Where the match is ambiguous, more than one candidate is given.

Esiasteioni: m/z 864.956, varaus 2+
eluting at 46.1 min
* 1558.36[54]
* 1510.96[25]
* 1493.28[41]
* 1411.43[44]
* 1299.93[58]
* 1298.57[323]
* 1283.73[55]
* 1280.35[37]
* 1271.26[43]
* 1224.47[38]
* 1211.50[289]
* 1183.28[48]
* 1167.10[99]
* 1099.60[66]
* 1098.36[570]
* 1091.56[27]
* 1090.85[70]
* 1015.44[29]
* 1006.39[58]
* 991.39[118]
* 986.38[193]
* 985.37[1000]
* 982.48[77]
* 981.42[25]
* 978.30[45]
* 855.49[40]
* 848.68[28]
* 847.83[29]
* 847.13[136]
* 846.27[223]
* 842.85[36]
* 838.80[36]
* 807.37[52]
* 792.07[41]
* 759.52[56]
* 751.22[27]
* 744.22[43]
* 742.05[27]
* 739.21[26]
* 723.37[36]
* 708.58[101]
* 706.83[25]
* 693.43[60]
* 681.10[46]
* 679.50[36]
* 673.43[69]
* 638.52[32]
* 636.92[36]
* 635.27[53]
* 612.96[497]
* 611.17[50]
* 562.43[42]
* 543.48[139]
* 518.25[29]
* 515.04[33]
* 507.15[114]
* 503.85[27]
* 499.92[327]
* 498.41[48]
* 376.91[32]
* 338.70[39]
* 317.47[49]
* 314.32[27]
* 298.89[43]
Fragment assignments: 507.15 -> y5, 751.22 -> y7 +LM, 985.37 -> y9 +PH, 1098.36 -> y10 +L, 1211.50 -> y11 +I, 1298.57 -> y12 +S, 807.37 -> y15²⁺ +MAL, 518.25 -> b5, 744.22 -> b7 +IL, 978.30 -> b9 +PH, 1091.56 -> b10 +L, 986.38 -> y9 iso1
Top hit: DMALSILPHLMTTSAK
Confidence: 99%
Elemental formula: C75H129N19O23S2 | Theoretical neutral mass: 1727.8950 Da | Explained intensity: 44% | Bonds covered: 8 of 15 | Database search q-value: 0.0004 | Source protein: Threonine synthase (C8U37_11926, A0A2T5IDU3) | Taxon: Trichococcus patagoniensis | Residues the ladder does not order: M2-L4, P8-H9, T12-K16

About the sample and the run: Sample organism: Trichococcus patagoniensis. Sample conditions: strain: DSM 18806T; material: cells; treatment: growth at 30 °C; extract: French press lysate, in-gel tryptic digest; fraction: gel slice b. The digesting enzyme was trypsin. Instrument used: LTQ Orbitrap. Fragmentation used: CID. Expect fragment mass errors of up to 0.5 m/z.